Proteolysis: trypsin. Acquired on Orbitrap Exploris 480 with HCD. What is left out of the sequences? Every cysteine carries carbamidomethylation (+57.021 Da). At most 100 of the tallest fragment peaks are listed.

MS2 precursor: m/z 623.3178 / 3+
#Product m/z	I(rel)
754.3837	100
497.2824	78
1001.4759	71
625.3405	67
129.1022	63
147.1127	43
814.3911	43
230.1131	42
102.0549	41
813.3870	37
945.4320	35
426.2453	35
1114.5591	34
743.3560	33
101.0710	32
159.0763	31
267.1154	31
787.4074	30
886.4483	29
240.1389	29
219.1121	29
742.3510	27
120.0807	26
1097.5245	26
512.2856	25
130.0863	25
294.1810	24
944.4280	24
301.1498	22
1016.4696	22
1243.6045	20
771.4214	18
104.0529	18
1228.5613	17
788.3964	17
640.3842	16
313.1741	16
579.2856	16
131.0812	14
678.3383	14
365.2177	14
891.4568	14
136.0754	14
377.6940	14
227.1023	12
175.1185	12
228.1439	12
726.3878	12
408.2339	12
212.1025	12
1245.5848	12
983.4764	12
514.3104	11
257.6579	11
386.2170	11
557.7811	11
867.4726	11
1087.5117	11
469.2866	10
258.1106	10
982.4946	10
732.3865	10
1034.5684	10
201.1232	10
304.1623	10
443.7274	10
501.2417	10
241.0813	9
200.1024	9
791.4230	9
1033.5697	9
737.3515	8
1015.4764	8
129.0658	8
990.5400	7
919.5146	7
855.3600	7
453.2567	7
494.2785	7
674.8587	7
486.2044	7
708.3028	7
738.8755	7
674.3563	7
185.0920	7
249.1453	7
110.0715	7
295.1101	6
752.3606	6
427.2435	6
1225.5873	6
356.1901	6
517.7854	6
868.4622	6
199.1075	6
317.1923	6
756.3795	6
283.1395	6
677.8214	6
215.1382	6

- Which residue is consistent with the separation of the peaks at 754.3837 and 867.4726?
  Observed difference: 113.0889. Matching residue: leucine or isoleucine (L/I). Residue mass: 113.0841.

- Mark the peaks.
  147.1127 y(1) | 294.1810 y(2) | 365.2177 y(3) | 512.2856 y(4) | 640.3842 y(5) | 771.4214 y(6) | 386.2170 y(6)^2+ | 886.4483 y(7) | 443.7274 y(7)^2+ | 1001.4759 y(8) | 501.2417 y(8)^2+ | 1114.5591 y(9) | 557.7811 y(9)^2+ | 1243.6045 y(10) | 228.1439 b(2) | 426.2453 b(4) | 497.2824 b(5) | 249.1453 b(5)^2+ | 625.3405 b(6) | 313.1741 b(6)^2+ | 754.3837 b(7) | 377.6940 b(7)^2+ | 867.4726 b(8) | 982.4946 b(9) | 1097.5245 b(10) | 1228.5613 b(11) | 752.3606 b(13)^2+ | 129.1022 y(1)-18 | 130.0863 y(1)-17 | 494.2785 y(4)-18 | 1225.5873 y(10)-18 | 677.8214 y(11)-17^2+ | 408.2339 b(4)-18 | 240.1389 b(5)-18^2+ | 737.3515 b(7)-17 | 743.3560 b(13)-18^2+ | 469.2866 a(5) | 726.3878 a(7) | 199.1075 int. PT | 200.1024 int. AQ | 219.1121 int. FA | 258.1106 int. QE | 101.0710 immonium Q | 102.0549 immonium E | 104.0529 immonium M | 120.0807 immonium F

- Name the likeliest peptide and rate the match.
  RAPTAQELDDMKFAFK
Confidence: 0.99
Alternative assignments: none
Likely also present: SAAAMAYFDAAR [z=2] - 159.0763 b(2) | 175.1185 y(1) | 230.1131 b(3) | 301.1498 b(4) | 317.1923 y(3) | 579.2856 y(5) | 742.3510 y(6) | 813.3870 y(7) | 944.4280 y(8)